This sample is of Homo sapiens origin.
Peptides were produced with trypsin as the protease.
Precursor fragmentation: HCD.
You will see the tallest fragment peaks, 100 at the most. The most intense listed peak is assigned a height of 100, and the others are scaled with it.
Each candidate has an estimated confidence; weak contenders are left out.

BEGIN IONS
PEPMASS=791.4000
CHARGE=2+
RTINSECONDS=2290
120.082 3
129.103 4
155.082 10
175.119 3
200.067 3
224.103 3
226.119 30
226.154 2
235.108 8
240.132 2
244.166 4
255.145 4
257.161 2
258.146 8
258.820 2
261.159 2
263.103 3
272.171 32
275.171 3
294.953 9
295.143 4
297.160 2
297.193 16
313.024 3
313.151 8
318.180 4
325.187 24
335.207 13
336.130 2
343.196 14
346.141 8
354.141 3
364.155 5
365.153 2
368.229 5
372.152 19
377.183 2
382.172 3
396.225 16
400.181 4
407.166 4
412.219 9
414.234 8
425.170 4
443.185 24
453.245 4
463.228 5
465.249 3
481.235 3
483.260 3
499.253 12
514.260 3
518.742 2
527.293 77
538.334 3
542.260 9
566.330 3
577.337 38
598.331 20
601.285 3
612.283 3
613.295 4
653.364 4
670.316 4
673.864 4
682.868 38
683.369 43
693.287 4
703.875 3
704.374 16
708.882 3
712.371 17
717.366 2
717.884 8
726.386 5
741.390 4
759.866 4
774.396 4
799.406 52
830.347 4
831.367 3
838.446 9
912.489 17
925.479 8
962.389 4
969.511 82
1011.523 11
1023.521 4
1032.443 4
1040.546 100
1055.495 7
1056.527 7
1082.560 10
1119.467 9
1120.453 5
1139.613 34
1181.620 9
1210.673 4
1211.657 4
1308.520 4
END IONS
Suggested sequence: [Carbamyl]-SSPGAVAGLSNAPGTPR (confidence 0.99)
Calculated monoisotopic mass: 1580.7907 Da
Explained intensity: 64%
Bonds covered: 13 of 16
Species: Homo sapiens
Order taken from the database: P3-G4, P13-T15
Annotation: int PG at 155.082; y_1+ at 175.119; b_2-H2O+ at 200.067; int PGA at 226.119; int GLS-H2O at 240.132; y_2-NH3+ at 255.145; int GLS at 258.146; y_2+ at 272.171; int SPGA at 313.151; int PGAV at 325.187; b_4-H2O+ at 354.141; b_4+ at 372.152; int PGAVA at 396.225; b_5+ at 443.185; int PGAVAG at 453.245; a_6+ at 514.260; y_5+ at 527.293; b_6+ at 542.260; y_6+ at 598.331; b_7+ at 613.295; b_8+ at 670.316; y_15-H2O++ at 673.864; y_15++ at 682.868; y_15++ isotope at 683.369; y_7+ at 712.371; y_16++ at 726.386; y_8+ at 799.406; y_9+ at 912.489; y_10+ at 969.511; y_11-NH3+ at 1023.521; y_11+ at 1040.546; y_12+ at 1139.613